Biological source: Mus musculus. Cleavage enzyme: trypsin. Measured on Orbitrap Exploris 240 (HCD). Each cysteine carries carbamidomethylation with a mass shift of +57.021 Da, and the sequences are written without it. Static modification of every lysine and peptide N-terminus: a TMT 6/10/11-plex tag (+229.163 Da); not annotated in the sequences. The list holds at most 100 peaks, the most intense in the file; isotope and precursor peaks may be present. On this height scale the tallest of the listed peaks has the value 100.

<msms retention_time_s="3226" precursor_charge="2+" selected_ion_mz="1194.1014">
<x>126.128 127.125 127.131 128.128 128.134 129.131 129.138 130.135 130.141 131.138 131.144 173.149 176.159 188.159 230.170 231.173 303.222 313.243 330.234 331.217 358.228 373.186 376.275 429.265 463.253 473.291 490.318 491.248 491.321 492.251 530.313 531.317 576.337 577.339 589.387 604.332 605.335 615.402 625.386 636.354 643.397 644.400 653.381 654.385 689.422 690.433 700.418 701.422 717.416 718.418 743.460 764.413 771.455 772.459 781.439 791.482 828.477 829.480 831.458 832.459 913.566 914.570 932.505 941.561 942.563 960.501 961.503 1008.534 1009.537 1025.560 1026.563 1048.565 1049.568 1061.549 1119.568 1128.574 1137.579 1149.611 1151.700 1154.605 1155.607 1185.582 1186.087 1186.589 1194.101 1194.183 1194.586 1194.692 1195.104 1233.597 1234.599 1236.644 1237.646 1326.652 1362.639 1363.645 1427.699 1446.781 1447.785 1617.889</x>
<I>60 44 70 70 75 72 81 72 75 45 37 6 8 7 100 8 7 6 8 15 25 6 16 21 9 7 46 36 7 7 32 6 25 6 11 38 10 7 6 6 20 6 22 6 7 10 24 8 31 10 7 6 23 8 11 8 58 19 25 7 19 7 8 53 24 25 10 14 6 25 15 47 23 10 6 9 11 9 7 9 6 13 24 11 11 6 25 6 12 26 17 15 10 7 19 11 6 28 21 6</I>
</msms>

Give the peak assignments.
reporter ion at 126.128; reporter ion at 127.125; reporter ion at 127.131; reporter ion at 128.128; reporter ion at 128.134; reporter ion at 129.131; reporter ion at 129.138; reporter ion at 130.135; reporter ion at 130.141; reporter ion at 131.138; reporter ion at 131.144; cleaved tag at 230.170; cleaved tag M+1 at 231.173; a1 at 303.222; b1 at 331.217; int(PFQ) at 373.186; a2 at 463.253; y2-NH3 at 473.291; y2 at 490.318; b2 at 491.248; y2 M+1 at 491.321; b2 M+1 at 492.251; a3 at 576.337; a3 M+1 at 577.339; b3 at 604.332; b3 M+1 at 605.335; y3-NH3 at 636.354; y3 at 653.381; y3 M+1 at 654.385; a4 at 689.422; b4 at 717.416; b4 M+1 at 718.418; y4-NH3 at 764.413; y4 at 781.439; b5 at 831.458; b5 M+1 at 832.459; a6 at 932.505; b6 at 960.501; b6 M+1 at 961.503; y6-NH3 at 1008.534; y6-NH3 M+1 at 1009.537; y6 at 1025.560; y6 M+1 at 1026.563; b7 at 1061.549; b15-NH3(2+) at 1119.568; y7-NH3 at 1137.579; y7 at 1154.605; y7 M+1 at 1155.607; prec-NH3(2+) at 1185.582; prec-NH3(2+) M+1 at 1186.087; prec-NH3(2+) M+2 at 1186.589; prec(2+) at 1194.101; b9 at 1233.597; b9 M+1 at 1234.599; y9 at 1326.652; b10 at 1362.639; b10 M+1 at 1363.645; y10 at 1427.699

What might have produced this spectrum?
TCLLNETGDEPFQYKN (0.99)